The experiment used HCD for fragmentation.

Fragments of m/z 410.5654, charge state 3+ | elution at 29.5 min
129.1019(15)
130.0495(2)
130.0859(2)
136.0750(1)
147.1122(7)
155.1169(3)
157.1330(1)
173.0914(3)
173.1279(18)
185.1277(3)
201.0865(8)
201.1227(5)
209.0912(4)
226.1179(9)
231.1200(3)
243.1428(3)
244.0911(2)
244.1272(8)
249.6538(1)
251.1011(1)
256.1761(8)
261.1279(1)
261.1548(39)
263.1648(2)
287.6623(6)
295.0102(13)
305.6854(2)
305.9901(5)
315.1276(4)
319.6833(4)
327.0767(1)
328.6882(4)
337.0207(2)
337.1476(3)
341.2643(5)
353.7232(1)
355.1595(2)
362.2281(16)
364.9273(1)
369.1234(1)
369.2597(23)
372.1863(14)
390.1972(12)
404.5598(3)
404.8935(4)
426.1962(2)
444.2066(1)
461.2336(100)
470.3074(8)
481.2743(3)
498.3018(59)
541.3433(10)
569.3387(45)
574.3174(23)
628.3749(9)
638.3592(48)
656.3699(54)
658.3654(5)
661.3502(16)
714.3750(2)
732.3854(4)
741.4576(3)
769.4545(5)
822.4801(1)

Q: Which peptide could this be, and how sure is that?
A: RVLEASIAENK, probability 0.99

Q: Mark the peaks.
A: 129.1019 = y1-H2O | 130.0859 = y1-NH3 | 147.1122 = y1 | 157.1330 = internal IA-CO | 173.0914 = internal EA-CO | 173.1279 = internal SI-CO | 185.1277 = internal IA | 201.0865 = internal EA | 201.1227 = internal SI | 231.1200 = y4++ | 243.1428 = y2-H2O | 244.0911 = internal EN | 244.1272 = y2-NH3 | 249.6538 = b4++ | 256.1761 = b2 | 261.1548 = y2 | 287.6623 = y5++ | 315.1276 = internal AEN | 319.6833 = b6-H2O++ | 328.6882 = b6++ | 341.2643 = a3 | 369.2597 = b3 | 372.1863 = y3-H2O | 390.1972 = y3 | 404.5598 = prec-H2O+++ | 404.8935 = prec-NH3+++ | 444.2066 = y4-NH3 | 461.2336 = y4 | 470.3074 = a4 | 481.2743 = b4-NH3 | 498.3018 = b4 | 541.3433 = a5 | 569.3387 = b5 | 574.3174 = y5 | 628.3749 = a6 | 638.3592 = b6-H2O | 656.3699 = b6 | 661.3502 = y6 | 714.3750 = y7-H2O | 732.3854 = y7 | 741.4576 = a7 | 769.4545 = b7 | 822.4801 = b8-H2O

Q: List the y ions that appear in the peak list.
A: y1, y2, y3, y4, y5, y6 and y7.

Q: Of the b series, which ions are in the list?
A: b2, b3, b4, b5, b6 and b7.